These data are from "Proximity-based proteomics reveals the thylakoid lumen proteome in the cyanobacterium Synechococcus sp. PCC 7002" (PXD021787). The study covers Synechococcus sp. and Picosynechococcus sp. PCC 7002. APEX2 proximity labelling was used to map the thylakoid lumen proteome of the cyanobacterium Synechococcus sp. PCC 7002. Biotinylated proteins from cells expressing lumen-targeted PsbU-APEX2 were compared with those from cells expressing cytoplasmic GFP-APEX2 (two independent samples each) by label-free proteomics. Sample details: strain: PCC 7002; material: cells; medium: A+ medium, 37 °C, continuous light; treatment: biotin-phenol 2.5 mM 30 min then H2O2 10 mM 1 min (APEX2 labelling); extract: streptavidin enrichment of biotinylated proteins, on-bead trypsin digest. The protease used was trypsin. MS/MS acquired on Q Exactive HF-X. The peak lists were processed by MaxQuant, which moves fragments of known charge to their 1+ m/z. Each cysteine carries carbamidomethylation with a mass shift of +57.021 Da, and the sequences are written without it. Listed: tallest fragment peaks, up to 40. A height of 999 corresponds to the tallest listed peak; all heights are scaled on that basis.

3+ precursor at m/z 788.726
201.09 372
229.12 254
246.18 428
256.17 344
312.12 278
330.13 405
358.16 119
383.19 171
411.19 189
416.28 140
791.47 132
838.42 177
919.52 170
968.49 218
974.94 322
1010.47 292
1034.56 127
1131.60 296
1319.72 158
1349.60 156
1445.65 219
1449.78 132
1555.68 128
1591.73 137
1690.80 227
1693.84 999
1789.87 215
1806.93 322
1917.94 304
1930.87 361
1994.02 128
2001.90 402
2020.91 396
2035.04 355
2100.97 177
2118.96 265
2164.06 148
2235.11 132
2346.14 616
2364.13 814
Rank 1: no reliable match
Measured neutral mass: 2363.156 Da